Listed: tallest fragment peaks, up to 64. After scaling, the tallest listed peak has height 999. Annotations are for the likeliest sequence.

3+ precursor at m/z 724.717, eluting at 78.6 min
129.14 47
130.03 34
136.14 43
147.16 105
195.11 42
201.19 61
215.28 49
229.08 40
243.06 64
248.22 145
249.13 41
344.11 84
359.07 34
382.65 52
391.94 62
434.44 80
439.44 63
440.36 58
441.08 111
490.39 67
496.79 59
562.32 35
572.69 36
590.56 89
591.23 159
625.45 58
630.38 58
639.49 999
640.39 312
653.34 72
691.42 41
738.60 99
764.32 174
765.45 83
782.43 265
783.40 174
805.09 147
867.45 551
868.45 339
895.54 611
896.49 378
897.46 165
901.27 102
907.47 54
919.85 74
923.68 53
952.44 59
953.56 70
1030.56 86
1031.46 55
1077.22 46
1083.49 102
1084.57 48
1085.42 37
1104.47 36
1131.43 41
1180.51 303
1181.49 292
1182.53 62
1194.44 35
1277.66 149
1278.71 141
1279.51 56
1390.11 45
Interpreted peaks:
  147.16 y1
  248.22 y2
  490.39 y4
  952.44 y8
  1083.49 y9
  1180.51 y10
  591.23 y10^2
  1277.66 y11
  639.49 y11^2
  243.06 b2
  782.43 b8
  391.94 b8^2
  895.54 b9
  496.79 b10^2
  129.14 y1-H2O
  630.38 y11-H2O^2
  764.32 b8-H2O
  653.34 a7
  783.40 b8 isotope
  896.49 b9 isotope
  1084.57 y9 isotope
  1278.71 y11 isotope
Top candidate: IEGRPGATLPPMDFSILETK
Reliability: firm, 99%
Also possible: none close
Mods: none
Theoretical neutral mass: 2171.1296 Da
Protein match: Pyruvate carboxylase (LOC108715122, A0A1L8GCZ4)
Neutral mass: 2171.129 Da
Residues the ladder does not order: I1-E2, G3-T8, D13-I16, L17-E18

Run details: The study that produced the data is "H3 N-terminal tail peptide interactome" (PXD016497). Organism: Xenopus laevis. Sample details: material: egg extract; extract: biotinylated H3.3 N-terminal tail peptide pull-down, streptavidin beads. Proteolysis: trypsin. Instrument: Orbitrap Fusion, HCD. Fragment tolerance: 0.5 m/z.